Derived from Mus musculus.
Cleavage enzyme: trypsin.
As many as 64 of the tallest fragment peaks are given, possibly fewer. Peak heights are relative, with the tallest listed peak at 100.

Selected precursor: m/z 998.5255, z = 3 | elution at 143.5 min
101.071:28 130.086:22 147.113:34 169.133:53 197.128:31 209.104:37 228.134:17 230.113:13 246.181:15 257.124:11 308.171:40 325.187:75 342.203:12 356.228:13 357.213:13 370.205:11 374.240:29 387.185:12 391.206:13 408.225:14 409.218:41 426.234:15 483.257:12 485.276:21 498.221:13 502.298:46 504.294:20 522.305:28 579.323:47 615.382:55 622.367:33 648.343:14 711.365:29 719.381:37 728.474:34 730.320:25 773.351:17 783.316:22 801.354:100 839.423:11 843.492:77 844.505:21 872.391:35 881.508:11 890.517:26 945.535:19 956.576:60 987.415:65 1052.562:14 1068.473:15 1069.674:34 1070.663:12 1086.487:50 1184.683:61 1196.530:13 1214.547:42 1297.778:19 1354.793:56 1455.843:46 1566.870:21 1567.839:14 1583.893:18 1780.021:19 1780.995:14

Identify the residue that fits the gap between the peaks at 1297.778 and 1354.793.
Spacing 57.015 -> glycine (G), residue mass 57.021.

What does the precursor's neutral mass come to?
With 1.00728 as the proton mass, (m/z − 1.00728) × 3 = 2992.555 Da.

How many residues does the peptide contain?
28 amino acid residues.

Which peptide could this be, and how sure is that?
AHVTLGC[+47.9847]AADVQPVQTGLDLLDILQQVK
P(correct): 90%

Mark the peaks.
101.071 is immonium Q, 130.086 is y1-NH3, 147.113 is y1, 169.133 is internal PV-CO, 197.128 is internal PV, 209.104 is b2, 228.134 is internal VQ, 230.113 is internal QT, 246.181 is y2, 257.124 is internal QQ, 308.171 is b3, 325.187 is internal VQP, 342.203 is internal LDL, 356.228 is y6-NH3²⁺, 357.213 is y3-NH3, 370.205 is internal LQQ, 374.240 is y3, 387.185 is internal TGLD, 391.206 is b4-H2O, 409.218 is b4, 426.234 is internal PVQT, 483.257 is internal PVQTG, 485.276 is y4-NH3, 502.298 is y4, 504.294 is b5-H2O, 522.305 is b5, 579.323 is b6, 615.382 is y5, 728.474 is y6, 730.320 is b7, 801.354 is b8, 843.492 is y7, 872.391 is b9, 881.508 is y16-H2O²⁺, 890.517 is y16²⁺, 945.535 is y17-H2O²⁺, 956.576 is y8, 987.415 is b10, 1068.473 is b11-H2O, 1086.487 is b11, 1184.683 is y10, 1196.530 is b12-H2O, 1214.547 is b12, 1297.778 is y11, 1354.793 is y12, 1455.843 is y13, 1566.870 is y14-NH3, 1583.893 is y14, 1780.021 is y16

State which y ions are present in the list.
y1, y2, y3, y4, y5, y6, y7, y8, y10, y11, y12, y13, y14 and y16.

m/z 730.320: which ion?
m/z: 730.320 | Ion: b7 | Description: the first 7 residues (AHVTLGC), charge 1+

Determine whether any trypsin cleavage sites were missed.
Zero missed sites.